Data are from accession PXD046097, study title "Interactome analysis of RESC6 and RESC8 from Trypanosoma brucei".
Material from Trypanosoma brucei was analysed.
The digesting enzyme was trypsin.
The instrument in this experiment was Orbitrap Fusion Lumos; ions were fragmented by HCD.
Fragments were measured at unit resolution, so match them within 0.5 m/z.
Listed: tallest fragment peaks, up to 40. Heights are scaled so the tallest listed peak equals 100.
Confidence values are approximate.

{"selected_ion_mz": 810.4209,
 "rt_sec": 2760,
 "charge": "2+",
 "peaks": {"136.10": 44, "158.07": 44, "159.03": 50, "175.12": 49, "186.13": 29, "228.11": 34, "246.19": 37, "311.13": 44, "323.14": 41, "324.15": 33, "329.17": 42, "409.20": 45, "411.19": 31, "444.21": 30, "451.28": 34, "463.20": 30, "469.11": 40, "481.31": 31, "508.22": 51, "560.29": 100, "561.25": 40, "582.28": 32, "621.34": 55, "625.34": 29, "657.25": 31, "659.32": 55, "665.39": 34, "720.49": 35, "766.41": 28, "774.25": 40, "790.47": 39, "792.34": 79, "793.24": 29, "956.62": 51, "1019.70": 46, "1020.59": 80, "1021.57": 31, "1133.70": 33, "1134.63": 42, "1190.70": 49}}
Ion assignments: 311.13 is b3-H2O | 329.17 is b3 | 409.20 is y3 | 508.22 is y4 | 582.28 is b6-H2O | 621.34 is y5 | 657.25 is b7 | 720.49 is y6 | 1020.59 is y10 | 1021.57 is y10+i | 1133.70 is y11 | 1190.70 is y12
Ranked matches:
* EAQTGLGTAAVIVM(ox)DK - near certain, 99%
Molecular formula: C68H118N18O25S
Monoisotopic mass: 1618.8236 Da
Matched intensity: 31%
Observed mass: 1618.827 Da
Residues the ladder does not order: E1-Q3, T8-A10, M14-K16